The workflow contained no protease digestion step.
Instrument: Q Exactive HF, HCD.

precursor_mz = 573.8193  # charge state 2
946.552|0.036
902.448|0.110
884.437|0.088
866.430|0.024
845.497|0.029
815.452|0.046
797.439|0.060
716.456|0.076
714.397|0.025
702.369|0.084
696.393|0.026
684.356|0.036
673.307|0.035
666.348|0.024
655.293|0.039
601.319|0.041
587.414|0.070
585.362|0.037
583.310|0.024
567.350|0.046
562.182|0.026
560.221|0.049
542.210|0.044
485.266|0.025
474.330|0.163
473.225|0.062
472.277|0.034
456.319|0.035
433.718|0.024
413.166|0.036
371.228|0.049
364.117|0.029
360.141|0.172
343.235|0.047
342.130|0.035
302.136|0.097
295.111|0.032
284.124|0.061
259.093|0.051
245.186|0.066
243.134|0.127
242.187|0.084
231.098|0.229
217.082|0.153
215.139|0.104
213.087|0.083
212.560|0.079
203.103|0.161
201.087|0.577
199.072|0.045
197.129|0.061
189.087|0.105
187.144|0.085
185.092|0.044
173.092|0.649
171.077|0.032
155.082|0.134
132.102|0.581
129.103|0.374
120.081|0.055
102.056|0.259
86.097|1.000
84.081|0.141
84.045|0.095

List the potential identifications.
AETEEIKTIL
Match probability: 0.99

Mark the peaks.
132.102 = y1; 245.186 = y2; 474.330 = y4; 587.414 = y5; 716.456 = y6; 845.497 = y7; 946.552 = y8; 201.087 = b2; 302.136 = b3; 560.221 = b5; 673.307 = b6; 902.448 = b8; 456.319 = y4-H2O; 284.124 = b3-H2O; 413.166 = b4-H2O; 542.210 = b5-H2O; 655.293 = b6-H2O; 884.437 = b8-H2O; 173.092 = a2; 187.144 = int. TI-CO; 197.129 = int. TI-H2O; 203.103 = int. ET-CO; 213.087 = int. ET-H2O; 215.139 = int. TI; 231.098 = int. ET; 242.187 = int. IK; 243.134 = int. EI; 259.093 = int. EE; 342.130 = int. ETE-H2O; 343.235 = int. IKT; 360.141 = int. ETE; 371.228 = int. EIK; 472.277 = int. EIKT; 473.225 = int. TEEI; 84.045 = imm. E-H2O; 84.081 = imm. K-NH3; 86.097 = imm. L/I; 102.056 = imm. E